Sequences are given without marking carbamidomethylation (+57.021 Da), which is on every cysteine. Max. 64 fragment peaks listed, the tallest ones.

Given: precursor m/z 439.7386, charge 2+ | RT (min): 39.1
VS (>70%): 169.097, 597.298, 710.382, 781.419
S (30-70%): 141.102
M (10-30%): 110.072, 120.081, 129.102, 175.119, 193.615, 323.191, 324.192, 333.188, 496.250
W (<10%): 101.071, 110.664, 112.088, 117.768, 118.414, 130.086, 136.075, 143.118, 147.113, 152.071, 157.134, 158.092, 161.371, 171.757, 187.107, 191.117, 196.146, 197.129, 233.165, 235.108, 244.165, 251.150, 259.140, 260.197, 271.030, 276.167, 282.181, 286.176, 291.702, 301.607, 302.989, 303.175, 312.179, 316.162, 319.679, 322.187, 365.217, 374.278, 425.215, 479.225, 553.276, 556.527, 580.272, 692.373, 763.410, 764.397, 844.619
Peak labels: 175.119 [y1] | 276.167 [y2] | 333.188 [y3] | 496.250 [y4] | 597.298 [y5] | 710.382 [y6] | 781.419 [y7] | 169.097 [b2] | 282.181 [b3] | 158.092 [y1-NH3] | 259.140 [y2-NH3] | 316.162 [y3-NH3] | 479.225 [y4-NH3] | 580.272 [y5-NH3] | 692.373 [y6-H2O] | 763.410 [y7-H2O] | 764.397 [y7-NH3] | 365.217 [b4-H2O] | 141.102 [a2] | 286.176 [internal AIT] | 112.088 [immonium R-NH3] | 136.075 [immonium Y]
Best candidate: PAITYGTR
Reliability: high, 99%
Elemental formula: C39H63N11O12; Precursor mass error: -3.5 ppm; Intensity explained: 75%; Order not shown by the fragments: none

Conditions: Organism of origin: Homo sapiens. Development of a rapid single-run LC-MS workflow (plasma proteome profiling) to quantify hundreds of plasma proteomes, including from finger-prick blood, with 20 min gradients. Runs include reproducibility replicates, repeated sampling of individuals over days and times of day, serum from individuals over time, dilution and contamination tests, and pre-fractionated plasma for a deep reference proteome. Experimental condition: extract: depleted plasma, basic reversed-phase peptide fraction; fraction: 5. The proteins had been digested by trypsin. MS2 fragmentation method: HCD.